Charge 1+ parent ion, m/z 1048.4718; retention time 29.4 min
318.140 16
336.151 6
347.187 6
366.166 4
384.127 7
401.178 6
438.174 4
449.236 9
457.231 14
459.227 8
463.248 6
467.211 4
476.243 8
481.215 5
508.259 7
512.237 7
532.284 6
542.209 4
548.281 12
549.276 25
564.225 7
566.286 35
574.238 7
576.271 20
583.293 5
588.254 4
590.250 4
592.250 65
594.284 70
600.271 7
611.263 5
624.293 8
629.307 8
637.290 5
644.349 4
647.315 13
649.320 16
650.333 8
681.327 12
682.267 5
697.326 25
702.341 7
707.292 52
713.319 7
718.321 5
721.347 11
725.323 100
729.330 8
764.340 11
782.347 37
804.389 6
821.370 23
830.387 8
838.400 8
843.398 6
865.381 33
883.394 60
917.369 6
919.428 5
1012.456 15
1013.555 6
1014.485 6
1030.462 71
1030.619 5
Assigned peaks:
y5 592.250
y8 919.428
b4 457.231
b5 594.284
b6 725.323
b7 782.347
b8 883.394
y5-18 574.238
b5-18 576.271
b7-18 764.340
b8-18 865.381
a5 566.286
a6 697.326
prec-18 1030.462
int. DHM 384.127
Candidate peptides:
#1 EVLDHMGTF (99%)
Chemical formula: C46H69N11O15S
Calculated mass: 1047.4695 Da
Precursor error: -4.8 ppm
Share of listed intensity explained: 56%
Protein: Origin recognition complex subunit 2 (ORC2, Q13416)
Position in protein: 358-366
Species: Homo sapiens
Precursor neutral mass: 1047.465 Da

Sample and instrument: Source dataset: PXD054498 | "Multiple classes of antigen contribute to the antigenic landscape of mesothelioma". This sample is of Homo sapiens origin. Conditions of this sample: material: pleural effusion cells; clinical group: epithelioid malignant pleural mesothelioma; extract: HLA class I peptides (W6/32 immunoprecipitation). The peptides were analyzed without enzymatic digestion. The spectra were recorded on Bruker Daltonics timsTOF series.